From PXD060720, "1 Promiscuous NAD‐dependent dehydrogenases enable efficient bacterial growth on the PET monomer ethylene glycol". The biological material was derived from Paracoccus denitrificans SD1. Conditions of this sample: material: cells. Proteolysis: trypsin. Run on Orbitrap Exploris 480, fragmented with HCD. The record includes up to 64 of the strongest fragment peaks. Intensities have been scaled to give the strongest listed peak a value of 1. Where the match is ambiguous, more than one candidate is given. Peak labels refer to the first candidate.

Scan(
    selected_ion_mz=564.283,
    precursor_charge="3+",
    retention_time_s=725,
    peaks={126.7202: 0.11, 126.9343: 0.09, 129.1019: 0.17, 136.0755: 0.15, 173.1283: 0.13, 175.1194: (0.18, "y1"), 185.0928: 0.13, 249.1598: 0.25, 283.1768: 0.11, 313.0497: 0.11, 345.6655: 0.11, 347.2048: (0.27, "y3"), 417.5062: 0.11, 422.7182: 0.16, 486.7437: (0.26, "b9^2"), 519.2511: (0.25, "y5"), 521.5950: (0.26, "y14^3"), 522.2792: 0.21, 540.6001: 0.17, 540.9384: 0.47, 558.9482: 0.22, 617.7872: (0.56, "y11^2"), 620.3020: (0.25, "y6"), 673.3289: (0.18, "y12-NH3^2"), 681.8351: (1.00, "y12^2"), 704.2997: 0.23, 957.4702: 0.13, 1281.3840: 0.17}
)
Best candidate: AGSIKDRDEVTGN(deam)ATR
How sure: 0.90
Molecular formula: C67H115N23O28
Calculated monoisotopic mass: 1689.8282 Da
Share of listed intensity explained: 50%
Bonds covered: 8 of 15
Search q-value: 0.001
Order taken from the database: A1-G2, S3-I4, D6-E9, G12-N13, A14-T15